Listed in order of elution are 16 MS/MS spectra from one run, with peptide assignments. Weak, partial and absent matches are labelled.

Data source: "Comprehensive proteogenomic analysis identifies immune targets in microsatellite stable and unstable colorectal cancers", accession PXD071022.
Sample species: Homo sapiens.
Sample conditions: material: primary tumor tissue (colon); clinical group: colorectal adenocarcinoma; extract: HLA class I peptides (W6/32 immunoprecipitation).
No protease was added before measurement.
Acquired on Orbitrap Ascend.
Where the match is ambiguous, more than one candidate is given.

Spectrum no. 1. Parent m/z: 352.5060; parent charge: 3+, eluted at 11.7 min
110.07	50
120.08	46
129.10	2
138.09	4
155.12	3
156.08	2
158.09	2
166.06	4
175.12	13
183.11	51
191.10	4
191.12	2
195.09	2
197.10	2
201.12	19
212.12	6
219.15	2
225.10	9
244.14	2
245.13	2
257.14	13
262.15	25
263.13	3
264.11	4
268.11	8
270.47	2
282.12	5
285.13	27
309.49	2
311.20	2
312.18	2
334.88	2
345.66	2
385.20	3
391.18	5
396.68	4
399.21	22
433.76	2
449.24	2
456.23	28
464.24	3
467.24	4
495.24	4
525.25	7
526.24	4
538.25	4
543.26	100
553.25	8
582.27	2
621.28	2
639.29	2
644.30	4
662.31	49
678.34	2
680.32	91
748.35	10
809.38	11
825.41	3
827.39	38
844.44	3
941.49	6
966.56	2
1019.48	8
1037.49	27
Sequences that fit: {"EVFHSGHSR": "99%"}
Chemical formula: C45H66N16O14
Annotated peaks: 543.26: y5+, 680.32: y6+, 110.07: imm. H, 662.31: y6-H2O+, 120.08: imm. F, 827.39: y7+, 456.23: y4+, 285.13: FH internal, 262.15: y2+, 399.21: y3+, 201.12: a2+, 257.14: FH-CO internal, 175.12: y1+, 809.38: y7-H2O+, 225.10: HS internal, 525.25: y5-H2O+, 282.12: HSG internal, 526.24: y5-NH3+, 191.10: y3-H2O++, 495.24: b4-H2O+, 264.11: HSG-H2O internal, 263.13: y5-H2O++, 639.29: b6-H2O+, 195.09: GH internal, 158.09: y1-NH3+, 197.10: HS-CO internal, 245.13: y2-NH3+, 309.49: y8+++, 244.14: y2-H2O+, 582.27: b5-H2O+

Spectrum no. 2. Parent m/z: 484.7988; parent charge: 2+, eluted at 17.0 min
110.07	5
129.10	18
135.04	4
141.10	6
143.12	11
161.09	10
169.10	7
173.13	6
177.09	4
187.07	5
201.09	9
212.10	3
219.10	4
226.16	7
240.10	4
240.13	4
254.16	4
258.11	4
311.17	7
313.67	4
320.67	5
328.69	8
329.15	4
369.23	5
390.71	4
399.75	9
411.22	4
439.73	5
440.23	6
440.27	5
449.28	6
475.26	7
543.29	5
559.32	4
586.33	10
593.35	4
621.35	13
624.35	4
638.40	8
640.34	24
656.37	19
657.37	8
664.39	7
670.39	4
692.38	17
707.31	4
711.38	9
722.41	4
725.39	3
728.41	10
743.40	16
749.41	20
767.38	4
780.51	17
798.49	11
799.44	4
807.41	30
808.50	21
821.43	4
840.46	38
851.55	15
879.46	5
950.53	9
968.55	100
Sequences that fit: {"AVKKNPGIAA": "90%"}
Chemical formula: C43H77N13O12
Annotated peaks: 808.50: b8+, 780.51: a8+, 143.12: a2+, 798.49: y8+, 161.09: y2+, 399.75: y8++, 638.40: b6+, 449.28: y9++, 440.27: b9++, 670.39: y7+
Probable second peptide in the scan: EQAPSSPPR (2+), giving 258.11: b2+, 329.15: b3+, 369.23: y3+, 543.29: y5+, 640.34: y6+, 711.38: y7+

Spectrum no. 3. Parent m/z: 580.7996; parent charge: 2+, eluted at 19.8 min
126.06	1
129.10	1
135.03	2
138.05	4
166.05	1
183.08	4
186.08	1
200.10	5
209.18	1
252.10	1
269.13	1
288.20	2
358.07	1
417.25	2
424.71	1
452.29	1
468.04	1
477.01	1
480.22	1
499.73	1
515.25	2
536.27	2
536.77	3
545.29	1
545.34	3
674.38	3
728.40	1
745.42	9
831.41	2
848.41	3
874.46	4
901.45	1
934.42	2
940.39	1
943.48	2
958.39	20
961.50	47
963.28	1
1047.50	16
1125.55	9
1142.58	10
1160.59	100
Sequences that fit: {"AQSEAEKERI": "99%"}
Chemical formula: C47H81N15O19
Annotated peaks: 1160.59: parent+, 961.50: y8+, 745.42: y6+, 200.10: b2+, 183.08: b2-NH3+, 874.46: y7+, 545.34: y4+, 536.77: y9-NH3++, 674.38: y5+, 536.27: y9-H2O++, 515.25: b9++, 943.48: y8-H2O+, 288.20: y2+, 417.25: y3+, 545.29: y9++, 728.40: y6-NH3+, 269.13: b3-H2O+

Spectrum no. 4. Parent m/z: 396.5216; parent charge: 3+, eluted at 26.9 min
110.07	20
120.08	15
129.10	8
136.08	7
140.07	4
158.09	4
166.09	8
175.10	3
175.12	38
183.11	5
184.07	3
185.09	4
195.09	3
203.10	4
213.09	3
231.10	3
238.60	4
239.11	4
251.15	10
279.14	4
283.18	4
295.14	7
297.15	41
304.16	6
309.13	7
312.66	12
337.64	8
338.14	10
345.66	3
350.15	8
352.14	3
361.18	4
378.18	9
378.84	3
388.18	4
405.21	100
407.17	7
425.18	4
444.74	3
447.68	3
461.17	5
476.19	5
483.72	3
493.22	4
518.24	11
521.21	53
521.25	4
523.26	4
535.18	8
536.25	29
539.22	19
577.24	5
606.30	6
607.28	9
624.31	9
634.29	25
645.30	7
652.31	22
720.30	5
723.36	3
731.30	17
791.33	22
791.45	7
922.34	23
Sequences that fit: {"ETHGNLMTER": "99%"}
Chemical formula: C47H78N16O18S
Annotated peaks: 405.21: y3+, 521.21: b5-H2O+, 175.12: y1+, 536.25: y4+, 634.29: b6-H2O+, 652.31: b6+, 110.07: imm. H, 539.22: b5+, 518.24: y4-H2O+, 624.31: a6+, 350.15: b3-H2O+, 407.17: b4-H2O+, 309.13: HGN internal, 304.16: y2+, 239.11: TH internal, 158.09: y1-NH3+, 425.18: b4+, 388.18: y3-NH3+, 203.10: a2+, 213.09: b2-H2O+, 195.09: HG internal, 231.10: b2+

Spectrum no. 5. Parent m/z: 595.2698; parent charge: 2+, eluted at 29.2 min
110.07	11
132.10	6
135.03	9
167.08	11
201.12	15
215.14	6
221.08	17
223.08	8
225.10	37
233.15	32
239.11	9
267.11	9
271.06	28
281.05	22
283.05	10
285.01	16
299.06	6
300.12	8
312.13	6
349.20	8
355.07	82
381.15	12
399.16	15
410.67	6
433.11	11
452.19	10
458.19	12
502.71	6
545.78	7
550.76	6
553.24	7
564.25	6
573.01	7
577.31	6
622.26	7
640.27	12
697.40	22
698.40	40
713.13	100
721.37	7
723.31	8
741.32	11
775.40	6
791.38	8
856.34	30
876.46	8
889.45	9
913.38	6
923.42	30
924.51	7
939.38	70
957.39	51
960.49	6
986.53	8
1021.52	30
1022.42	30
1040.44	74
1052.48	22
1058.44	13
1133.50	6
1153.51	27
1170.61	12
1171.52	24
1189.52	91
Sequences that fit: {"SHSSPGSTDTTL": "99%"}
Chemical formula: C47H76N14O22
Annotated peaks: 1040.44: b11-H2O+, 939.38: b10-H2O+, 957.39: b10+, 225.10: b2+, 233.15: y2+, 856.34: b9+, 399.16: b4+, 1058.44: b11+, 458.19: PGSTD internal, 381.15: b4-H2O+, 640.27: b7+, 110.07: imm. H, 741.32: b8+, 723.31: b8-H2O+, 791.38: y8+, 622.26: b7-H2O+, 553.24: b6+, 312.13: b3+, 132.10: y1+, 215.14: y2-H2O+

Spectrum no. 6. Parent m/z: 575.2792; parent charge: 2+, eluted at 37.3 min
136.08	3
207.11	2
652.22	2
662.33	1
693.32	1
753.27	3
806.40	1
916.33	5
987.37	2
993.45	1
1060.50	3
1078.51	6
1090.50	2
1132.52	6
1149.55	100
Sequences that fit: {"RAMEVRGMEA": "90%"}
Chemical formula: C45H80N16O15S2
Annotated peaks: 1149.55: parent+, 1060.50: b9+, 662.33: y6+, 993.45: y9+

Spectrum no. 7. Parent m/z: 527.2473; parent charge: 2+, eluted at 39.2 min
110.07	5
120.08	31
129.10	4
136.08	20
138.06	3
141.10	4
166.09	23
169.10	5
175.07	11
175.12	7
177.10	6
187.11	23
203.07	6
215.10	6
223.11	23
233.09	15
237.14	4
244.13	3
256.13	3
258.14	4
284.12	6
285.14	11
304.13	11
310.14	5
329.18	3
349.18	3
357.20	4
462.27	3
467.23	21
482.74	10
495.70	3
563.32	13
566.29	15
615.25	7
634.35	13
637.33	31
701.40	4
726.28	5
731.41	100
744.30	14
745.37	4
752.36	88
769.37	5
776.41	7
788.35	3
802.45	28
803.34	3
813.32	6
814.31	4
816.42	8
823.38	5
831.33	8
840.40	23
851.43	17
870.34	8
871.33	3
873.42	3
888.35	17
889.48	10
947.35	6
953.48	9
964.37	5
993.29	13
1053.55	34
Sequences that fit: {"DSVDAVYER": "99%"}
Chemical formula: C44H68N12O18
Annotated peaks: 752.36: y6+, 637.33: y5+, 467.23: y3+, 136.08: imm. Y, 851.43: y7+, 566.29: y4+, 175.07: a2+, 175.12: y1+, 284.12: b3-H2O+, 203.07: b2+

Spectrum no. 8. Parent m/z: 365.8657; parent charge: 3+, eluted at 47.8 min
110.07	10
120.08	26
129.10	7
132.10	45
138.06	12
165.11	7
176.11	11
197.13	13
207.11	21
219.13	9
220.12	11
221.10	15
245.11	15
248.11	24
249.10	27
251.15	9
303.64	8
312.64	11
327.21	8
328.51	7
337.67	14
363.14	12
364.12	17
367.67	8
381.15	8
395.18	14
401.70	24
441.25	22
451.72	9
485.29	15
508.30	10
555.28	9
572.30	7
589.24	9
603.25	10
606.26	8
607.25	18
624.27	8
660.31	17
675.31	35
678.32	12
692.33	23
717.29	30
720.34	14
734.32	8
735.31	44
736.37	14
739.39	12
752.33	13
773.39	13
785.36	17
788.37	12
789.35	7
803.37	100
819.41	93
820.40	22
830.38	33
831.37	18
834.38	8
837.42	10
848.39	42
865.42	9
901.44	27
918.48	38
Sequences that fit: {"QHDKDQLVL": "99%"}
Chemical formula: C47H78N14O16
Annotated peaks: 132.10: y1+, 735.31: b6-NH3+, 848.39: b7-NH3+, 249.10: b2-NH3+, 248.11: b2-H2O+, 607.25: b5-NH3+, 364.12: b3-NH3+, 752.33: b6+, 363.14: b3-H2O+, 312.64: b5++, 837.42: a7+, 110.07: imm. H, 865.42: b7+, 303.64: b5-H2O++, 606.26: b5-H2O+, 381.15: b3+, 624.27: b5+, 734.32: b6-H2O+, 367.67: b6-H2O++

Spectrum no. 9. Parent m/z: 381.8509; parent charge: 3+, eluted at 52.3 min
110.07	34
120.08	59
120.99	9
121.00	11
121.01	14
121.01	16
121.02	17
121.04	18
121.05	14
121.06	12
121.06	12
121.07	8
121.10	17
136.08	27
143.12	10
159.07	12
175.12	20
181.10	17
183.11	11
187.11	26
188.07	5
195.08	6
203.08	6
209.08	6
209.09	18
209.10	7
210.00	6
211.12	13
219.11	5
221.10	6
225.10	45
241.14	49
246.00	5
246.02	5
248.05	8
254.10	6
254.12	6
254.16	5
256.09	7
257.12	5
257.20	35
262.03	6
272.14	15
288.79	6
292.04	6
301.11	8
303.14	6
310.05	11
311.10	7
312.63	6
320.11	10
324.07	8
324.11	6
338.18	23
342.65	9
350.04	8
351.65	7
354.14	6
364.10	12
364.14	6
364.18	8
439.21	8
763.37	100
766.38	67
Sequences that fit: {"SHICLHDYR": "75%", "none of these": "25%"}
Annotated peaks: 225.10: b2+, 110.07: imm. H, 136.08: imm. Y, 338.18: b3+, 175.12: y1+, 221.10: b4++

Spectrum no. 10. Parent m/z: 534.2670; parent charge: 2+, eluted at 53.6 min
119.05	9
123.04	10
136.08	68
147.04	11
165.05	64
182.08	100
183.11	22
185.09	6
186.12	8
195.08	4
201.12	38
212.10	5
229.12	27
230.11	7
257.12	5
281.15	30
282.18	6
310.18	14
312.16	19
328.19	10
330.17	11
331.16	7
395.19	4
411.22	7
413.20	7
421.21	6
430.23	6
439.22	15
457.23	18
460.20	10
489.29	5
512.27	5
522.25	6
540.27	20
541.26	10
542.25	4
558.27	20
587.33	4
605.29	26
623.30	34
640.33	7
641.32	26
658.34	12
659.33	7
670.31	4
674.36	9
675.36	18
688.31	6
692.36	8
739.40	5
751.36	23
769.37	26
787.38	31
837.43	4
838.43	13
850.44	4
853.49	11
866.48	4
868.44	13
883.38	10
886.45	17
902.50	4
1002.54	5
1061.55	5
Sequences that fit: {"EVVETTQVY": "99%"}
Chemical formula: C47H74N10O18
Annotated peaks: 182.08: y1+, 136.08: imm. Y, 201.12: a2+, 787.38: b7+, 281.15: y2+, 229.12: b2+, 641.32: b6-H2O+, 769.37: b7-H2O+, 540.27: b5-H2O+, 312.16: VET-H2O internal, 457.23: b4+, 886.45: b8+, 439.22: b4-H2O+, 310.18: b3-H2O+, 868.44: b8-H2O+, 330.17: VET internal, 328.19: b3+, 460.20: ETTQ internal, 230.11: TQ internal, 331.16: TTQ internal, 659.33: b6+, 430.23: TTQV internal, 212.10: TQ-H2O internal

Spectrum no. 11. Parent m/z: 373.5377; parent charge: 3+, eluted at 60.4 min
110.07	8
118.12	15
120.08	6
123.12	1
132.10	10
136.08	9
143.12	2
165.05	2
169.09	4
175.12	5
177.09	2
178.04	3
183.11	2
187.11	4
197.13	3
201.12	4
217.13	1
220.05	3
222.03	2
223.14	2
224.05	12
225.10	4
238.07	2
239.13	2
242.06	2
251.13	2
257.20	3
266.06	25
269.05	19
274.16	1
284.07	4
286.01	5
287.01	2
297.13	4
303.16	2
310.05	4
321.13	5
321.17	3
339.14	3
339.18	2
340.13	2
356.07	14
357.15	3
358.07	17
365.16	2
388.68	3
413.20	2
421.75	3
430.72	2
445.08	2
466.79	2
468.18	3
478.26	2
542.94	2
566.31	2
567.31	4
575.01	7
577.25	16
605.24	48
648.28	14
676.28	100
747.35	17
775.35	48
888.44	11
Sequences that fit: {"SHDQHAVLVL": "99%"}
Chemical formula: C49H79N15O15
Annotated peaks: 676.28: b6+, 775.35: b7+, 605.24: b5+, 577.25: a5+, 648.28: a6+, 888.44: b8+, 132.10: y1+, 110.07: imm. H, 225.10: b2+, 468.18: b4+, 340.13: b3+

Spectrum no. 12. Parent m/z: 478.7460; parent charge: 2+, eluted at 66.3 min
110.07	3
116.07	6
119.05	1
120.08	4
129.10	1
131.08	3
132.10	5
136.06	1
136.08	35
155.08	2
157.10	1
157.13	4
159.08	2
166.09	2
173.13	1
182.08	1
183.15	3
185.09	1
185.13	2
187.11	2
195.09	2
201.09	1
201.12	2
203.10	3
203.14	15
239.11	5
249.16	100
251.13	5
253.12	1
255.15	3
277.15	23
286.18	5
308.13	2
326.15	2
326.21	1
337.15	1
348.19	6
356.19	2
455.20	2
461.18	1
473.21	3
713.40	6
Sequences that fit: {"THSFPTPGL": "90%"}
Chemical formula: C44H65N11O13
Annotated peaks: 239.11: b2+, 132.10: y1+, 286.18: y3+, 120.08: imm. F, 473.21: b4+, 110.07: imm. H, 326.15: b3+, 455.20: b4-H2O+, 308.13: b3-H2O+

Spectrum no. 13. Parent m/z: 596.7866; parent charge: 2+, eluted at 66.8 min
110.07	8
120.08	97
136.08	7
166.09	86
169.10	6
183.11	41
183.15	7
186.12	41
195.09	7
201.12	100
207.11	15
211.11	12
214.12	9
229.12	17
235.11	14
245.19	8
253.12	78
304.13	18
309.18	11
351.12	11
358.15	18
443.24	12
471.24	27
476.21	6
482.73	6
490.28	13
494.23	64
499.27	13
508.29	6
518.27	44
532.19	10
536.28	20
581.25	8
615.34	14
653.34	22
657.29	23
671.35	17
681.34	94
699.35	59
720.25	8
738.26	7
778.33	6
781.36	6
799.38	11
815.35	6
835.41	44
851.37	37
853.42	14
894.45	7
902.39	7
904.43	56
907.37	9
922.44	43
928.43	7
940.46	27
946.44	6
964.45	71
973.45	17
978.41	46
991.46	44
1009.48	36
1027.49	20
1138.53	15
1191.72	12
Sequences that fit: {"EVIGHYPGSSF": "99%"}
Chemical formula: C55H77N13O17
Annotated peaks: 201.12: a2+, 120.08: imm. F, 681.34: b6-H2O+, 166.09: y1+, 253.12: y2+, 964.45: y9+, 494.23: y5+, 699.35: b6+, 835.41: b8-H2O+, 518.27: b5-H2O+, 922.44: b9-H2O+, 851.37: y8+, 1009.48: b10-H2O+, 471.24: IGHY internal, 940.46: b9+, 657.29: y6+, 536.28: b5+, 1027.49: b10+, 358.15: GHY internal, 671.35: a6+, 229.12: b2+, 235.11: y2-H2O+, 853.42: b8+, 211.11: b2-H2O+, 110.07: imm. H, 136.08: imm. Y, 195.09: GH internal, 946.44: y9-H2O+, 508.29: a5+, 482.73: y9++, 476.21: y5-H2O+

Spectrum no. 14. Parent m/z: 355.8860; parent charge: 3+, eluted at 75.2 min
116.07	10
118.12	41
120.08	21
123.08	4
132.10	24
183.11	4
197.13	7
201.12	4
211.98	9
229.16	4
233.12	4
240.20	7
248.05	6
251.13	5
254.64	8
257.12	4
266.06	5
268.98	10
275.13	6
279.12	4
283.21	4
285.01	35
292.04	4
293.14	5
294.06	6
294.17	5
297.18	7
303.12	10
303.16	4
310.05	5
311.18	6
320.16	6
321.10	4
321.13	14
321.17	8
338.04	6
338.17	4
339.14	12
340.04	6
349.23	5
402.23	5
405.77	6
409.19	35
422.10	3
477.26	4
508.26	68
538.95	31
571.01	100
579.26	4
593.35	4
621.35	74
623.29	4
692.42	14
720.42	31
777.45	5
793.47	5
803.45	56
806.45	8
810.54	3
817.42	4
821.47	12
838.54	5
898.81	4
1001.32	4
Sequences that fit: {"RHDVIVTII": "99%"}
Chemical formula: C48H84N14O13
Annotated peaks: 621.35: b5+, 508.26: b4+, 803.45: b7-H2O+, 409.19: b3+, 720.42: b6+, 132.10: y1+, 692.42: a6+, 821.47: b7+, 254.64: b4++, 311.18: b5++, 793.47: a7+, 294.17: b2+, 402.23: b7-H2O++, 593.35: a5+

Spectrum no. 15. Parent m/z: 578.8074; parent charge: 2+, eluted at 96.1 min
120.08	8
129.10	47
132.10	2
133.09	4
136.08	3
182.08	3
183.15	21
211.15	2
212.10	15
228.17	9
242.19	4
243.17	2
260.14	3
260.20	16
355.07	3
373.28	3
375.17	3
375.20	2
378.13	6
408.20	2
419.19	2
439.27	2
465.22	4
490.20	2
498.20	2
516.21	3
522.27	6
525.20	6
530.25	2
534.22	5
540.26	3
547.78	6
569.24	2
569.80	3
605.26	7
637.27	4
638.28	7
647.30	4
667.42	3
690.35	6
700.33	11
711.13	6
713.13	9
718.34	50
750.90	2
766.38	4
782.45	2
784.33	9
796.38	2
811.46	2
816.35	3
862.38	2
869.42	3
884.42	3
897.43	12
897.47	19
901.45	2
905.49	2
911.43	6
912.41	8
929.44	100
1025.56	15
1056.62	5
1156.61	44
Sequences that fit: {"MKDDFFIKI": "99%"}
Chemical formula: C55H85N11O14S
Annotated peaks: 1156.61: parent+, 897.47: y7+, 260.20: y2+, 1025.56: y8+, 897.43: b7+, 784.33: b6+, 120.08: imm. F, 242.19: y2-H2O+, 637.27: b5+, 869.42: a7+, 260.14: b2+, 667.42: y5+, 375.17: b3+, 569.80: parent-H2O++, 373.28: y3+, 782.45: y6+, 243.17: y2-NH3+, 490.20: b4+, 132.10: y1+

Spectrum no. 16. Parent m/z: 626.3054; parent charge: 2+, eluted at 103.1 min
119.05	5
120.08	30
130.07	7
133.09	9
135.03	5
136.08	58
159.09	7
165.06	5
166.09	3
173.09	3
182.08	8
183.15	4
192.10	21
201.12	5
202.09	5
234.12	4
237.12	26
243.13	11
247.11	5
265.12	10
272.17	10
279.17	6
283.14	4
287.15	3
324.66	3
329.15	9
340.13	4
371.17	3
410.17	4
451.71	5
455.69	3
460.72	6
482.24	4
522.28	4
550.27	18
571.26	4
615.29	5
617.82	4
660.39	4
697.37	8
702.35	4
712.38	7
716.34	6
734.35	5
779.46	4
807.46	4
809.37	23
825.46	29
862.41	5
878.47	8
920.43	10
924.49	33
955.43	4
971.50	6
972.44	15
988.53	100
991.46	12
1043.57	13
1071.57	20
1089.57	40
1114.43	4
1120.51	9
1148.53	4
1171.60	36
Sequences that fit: {"SHDPLPSWAEL": "90%"}
Chemical formula: C57H82N14O18
Annotated peaks: 550.27: b5+, 991.46: b9+, 243.13: y2-H2O+, 920.43: b8+, 1120.51: b10+, 159.09: imm. W, 460.72: b8++, 716.34: b7-H2O+, 734.35: b7+, 451.71: b8-H2O++, 340.13: b3+, 702.35: y6+
Probable second peptide in the scan: YTYLRINFY (2+), giving 182.08: y1+, 265.12: b2+, 329.15: y2+, 697.37: b5+, 712.38: y5+, 825.46: y6+, 924.49: b7+, 988.53: y7+, 1071.57: b8+, 1089.57: y8+